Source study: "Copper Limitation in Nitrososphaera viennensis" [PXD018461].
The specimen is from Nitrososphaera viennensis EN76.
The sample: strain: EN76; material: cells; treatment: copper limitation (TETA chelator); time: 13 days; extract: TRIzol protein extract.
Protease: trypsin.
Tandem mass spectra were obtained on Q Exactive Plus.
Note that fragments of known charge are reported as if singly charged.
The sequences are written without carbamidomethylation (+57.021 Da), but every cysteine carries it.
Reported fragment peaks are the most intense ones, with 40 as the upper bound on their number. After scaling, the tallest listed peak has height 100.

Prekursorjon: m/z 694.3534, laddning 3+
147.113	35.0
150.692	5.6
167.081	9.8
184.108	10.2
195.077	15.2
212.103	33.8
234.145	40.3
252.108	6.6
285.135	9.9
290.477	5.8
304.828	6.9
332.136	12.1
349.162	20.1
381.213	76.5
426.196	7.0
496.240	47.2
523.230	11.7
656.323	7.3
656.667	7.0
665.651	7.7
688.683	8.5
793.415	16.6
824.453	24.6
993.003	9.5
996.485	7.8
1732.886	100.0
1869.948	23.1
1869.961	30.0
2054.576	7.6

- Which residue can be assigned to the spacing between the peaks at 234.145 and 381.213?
  They sit 147.068 apart, and that matches phenylalanine (F) (residue mass 147.068).

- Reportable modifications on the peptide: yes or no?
  The answer is no.

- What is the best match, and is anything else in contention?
  1. PNHFYDRDIVSIKDFSK [0.99]

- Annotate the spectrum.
  - y1, 147.113
- a2, 184.108
- b2-NH3, 195.077
- b2, 212.103
- y2, 234.145
- internal NH, 252.108
- internal HF, 285.135
- b3-NH3, 332.136
- b3, 349.162
- y3, 381.213
- b8++, 523.230
- p-NH3+++, 688.683
- b13++, 793.415
- y7, 824.453
- y14, 1732.886
- y15, 1869.948